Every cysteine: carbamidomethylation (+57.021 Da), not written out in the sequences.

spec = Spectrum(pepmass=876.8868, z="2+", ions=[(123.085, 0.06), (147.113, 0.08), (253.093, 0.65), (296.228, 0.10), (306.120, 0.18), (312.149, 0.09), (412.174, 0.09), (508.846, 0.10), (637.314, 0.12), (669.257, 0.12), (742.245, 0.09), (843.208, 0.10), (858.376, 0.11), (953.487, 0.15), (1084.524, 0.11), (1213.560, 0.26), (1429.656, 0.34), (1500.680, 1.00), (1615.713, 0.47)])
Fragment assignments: 953.487 = y(8); 1084.524 = y(9); 1213.560 = y(10); 1429.656 = y(12); 1500.680 = y(13); 1615.713 = y(14); 253.093 = b(2); 669.257 = b(6); 306.120 = b(3)-18
Suggested sequence: HDASEEMYLNIMSGR (90%)
PTMs: none | Formula: C72H113N21O26S2 | Monoisotopic mass: 1751.7607 Da | Mass error: -0.9 ppm | Share of listed intensity explained: 78% | Backbone bonds with an ion: 6 of 14 | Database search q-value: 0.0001

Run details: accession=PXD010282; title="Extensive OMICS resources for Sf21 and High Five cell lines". Species listed for the study: Spodoptera frugiperda and Trichoplusia ni. Sample conditions: strain: High Five; material: cells; extract: tryptic peptides, high pH reversed-phase prefractionated; method: MaxQuant Andromeda peak list, HCD FTMS. The digestion used trypsin. Charge deconvolution was applied to those fragments whose charge was readable.